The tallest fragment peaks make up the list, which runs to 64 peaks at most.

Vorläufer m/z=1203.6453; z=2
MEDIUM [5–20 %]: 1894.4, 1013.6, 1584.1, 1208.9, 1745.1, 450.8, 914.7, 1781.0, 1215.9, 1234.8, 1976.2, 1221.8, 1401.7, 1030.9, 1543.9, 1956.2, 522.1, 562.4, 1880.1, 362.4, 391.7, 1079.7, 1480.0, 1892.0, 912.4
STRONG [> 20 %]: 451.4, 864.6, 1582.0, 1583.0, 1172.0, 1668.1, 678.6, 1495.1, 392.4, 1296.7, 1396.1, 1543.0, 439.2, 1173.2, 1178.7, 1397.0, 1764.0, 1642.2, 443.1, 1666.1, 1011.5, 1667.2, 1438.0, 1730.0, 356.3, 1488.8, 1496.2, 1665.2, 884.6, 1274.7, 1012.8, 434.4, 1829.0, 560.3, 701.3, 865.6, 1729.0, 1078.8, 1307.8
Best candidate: [Acetyl]-SM[Oxidation]EDPFFVVK[iTRAQ8plex]GEVQK[iTRAQ8plex]
Confidence: 0.99
Explained intensity: 46%; Backbone bonds with an ion: 8 of 14; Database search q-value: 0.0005; Protein: Syntaxin-6 (Stx6, Q63635); Location: 2-16; Measured neutral mass: 2405.276 Da; Order not fixed by the main ion series: S1-F6, G11-E12
Ions assigned: 451.4 = y1, 678.6 = y3, 864.6 = y5, 1296.7 = y6, 1396.1 = y7, 1495.1 = y8, 1642.2 = y9, 912.4 = b7, 1011.5 = b8, 1543.0 = b10, 1729.0 = b12, 914.7 = b13^2, 1956.2 = b14, 434.4 = y1-17, 562.4 = y2-17, 1582.0 = b11-18, 865.6 = y5 iso1, 1397.0 = y7 iso1, 1496.2 = y8 iso1, 1543.9 = b10 iso1, 1583.0 = b11-18 iso1, 1730.0 = b12 iso1

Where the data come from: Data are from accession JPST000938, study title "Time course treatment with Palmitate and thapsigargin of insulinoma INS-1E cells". The specimen is from Rattus rattus. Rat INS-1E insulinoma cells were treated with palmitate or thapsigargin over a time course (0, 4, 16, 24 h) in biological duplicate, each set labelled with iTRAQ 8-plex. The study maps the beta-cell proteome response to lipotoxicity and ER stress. Sample details: material: INS-1E insulinoma cells; strain: INS-1E. The protease used was trypsin. Peptides were fragmented with CID and the spectra were recorded on LTQ Orbitrap Velos. Expect fragment mass errors of up to 0.5 m/z.